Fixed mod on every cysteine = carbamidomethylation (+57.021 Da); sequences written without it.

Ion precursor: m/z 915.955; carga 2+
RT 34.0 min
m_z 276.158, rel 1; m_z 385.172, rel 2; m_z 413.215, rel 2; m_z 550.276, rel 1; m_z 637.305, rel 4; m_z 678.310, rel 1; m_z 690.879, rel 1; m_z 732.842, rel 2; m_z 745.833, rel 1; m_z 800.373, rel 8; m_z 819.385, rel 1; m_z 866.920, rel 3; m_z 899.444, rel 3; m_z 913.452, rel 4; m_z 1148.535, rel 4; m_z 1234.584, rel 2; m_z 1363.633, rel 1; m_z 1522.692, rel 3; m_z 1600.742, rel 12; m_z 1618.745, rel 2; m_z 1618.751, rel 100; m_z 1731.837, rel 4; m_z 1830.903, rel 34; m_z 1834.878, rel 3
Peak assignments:
1618.751	y14
1830.903	parent
1600.742	y14-H2O
800.373	y6
637.305	y5
913.452	y7
1731.837	y15
385.172	int. PGTE
413.215	y3
1234.584	y10
732.842	y12++
550.276	y4
276.158	y2
1363.633	y11
Best match: VLPGTESSFLYSHHEK
Est. probability: 0.99
Modified residues: none; Matched intensity: 89%; Stretches of unproven order: P3-G4, S7-F9, E15-K16

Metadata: Origin (species): Adineta vaga. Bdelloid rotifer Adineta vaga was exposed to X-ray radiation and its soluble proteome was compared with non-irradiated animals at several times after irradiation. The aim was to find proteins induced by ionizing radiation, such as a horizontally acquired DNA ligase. Recorded for this sample: material: whole animal soluble protein extract. Proteins were proteolysed with trypsin. The mass spectrometer was timsTOF Pro.